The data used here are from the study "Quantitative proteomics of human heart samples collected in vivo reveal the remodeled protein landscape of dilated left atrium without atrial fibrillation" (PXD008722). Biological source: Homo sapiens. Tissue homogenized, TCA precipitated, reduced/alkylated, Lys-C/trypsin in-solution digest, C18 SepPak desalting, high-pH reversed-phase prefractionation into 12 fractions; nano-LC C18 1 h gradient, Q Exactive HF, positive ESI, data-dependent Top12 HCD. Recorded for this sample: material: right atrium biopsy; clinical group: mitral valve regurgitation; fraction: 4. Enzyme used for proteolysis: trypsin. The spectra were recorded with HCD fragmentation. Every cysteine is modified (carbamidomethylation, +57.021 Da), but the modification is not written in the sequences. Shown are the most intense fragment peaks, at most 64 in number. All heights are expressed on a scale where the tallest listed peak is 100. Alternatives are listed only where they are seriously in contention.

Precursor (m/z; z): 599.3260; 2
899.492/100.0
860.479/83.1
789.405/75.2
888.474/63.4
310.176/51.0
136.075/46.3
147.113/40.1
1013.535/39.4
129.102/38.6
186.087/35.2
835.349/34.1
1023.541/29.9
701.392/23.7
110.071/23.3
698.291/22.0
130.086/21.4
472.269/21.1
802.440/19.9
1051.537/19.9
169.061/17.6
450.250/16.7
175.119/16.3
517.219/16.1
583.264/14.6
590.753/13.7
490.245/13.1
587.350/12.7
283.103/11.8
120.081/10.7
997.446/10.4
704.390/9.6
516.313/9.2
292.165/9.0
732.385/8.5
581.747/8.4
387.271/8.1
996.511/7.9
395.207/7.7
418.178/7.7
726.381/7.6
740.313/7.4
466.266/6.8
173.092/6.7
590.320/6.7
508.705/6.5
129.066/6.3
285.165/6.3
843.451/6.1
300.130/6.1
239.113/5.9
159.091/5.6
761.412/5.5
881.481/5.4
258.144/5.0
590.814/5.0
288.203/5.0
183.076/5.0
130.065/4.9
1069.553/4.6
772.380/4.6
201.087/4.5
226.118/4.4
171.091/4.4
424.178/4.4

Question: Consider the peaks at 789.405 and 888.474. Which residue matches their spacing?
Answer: The gap equals 99.069 and corresponds to valine (V), which has a residue mass of 99.068.

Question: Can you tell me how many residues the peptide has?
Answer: It contains 10 residues.

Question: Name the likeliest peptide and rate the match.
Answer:
#1 RAIMPYGVYK (0.99)

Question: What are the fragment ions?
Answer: 129.102 [y(1)-H2O]; 130.086 [y(1)-NH3]; 136.075 [imm Y]; 147.113 [y(1)]; 285.165 [b(5)++]; 292.165 [y(2)-H2O]; 310.176 [y(2)]; 395.207 [b(7)++]; 466.266 [y(4)]; 472.269 [b(4)]; 590.320 [precursor-H2O++]; 590.814 [precursor-NH3++]; 704.390 [a(6)]; 726.381 [y(6)]; 732.385 [b(6)]; 761.412 [a(7)]; 772.380 [b(7)-NH3]; 789.405 [b(7)]; 860.479 [a(8)]; 888.474 [b(8)]; 1023.541 [a(9)]; 1051.537 [b(9)]

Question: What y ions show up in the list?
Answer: y1, y2, y4 and y6.

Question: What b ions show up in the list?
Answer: b4, b5, b6, b7, b8 and b9.

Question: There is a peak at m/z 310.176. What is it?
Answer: The signal at m/z 310.176 corresponds to y(2), namely the last 2 residues (YK), charge 1+.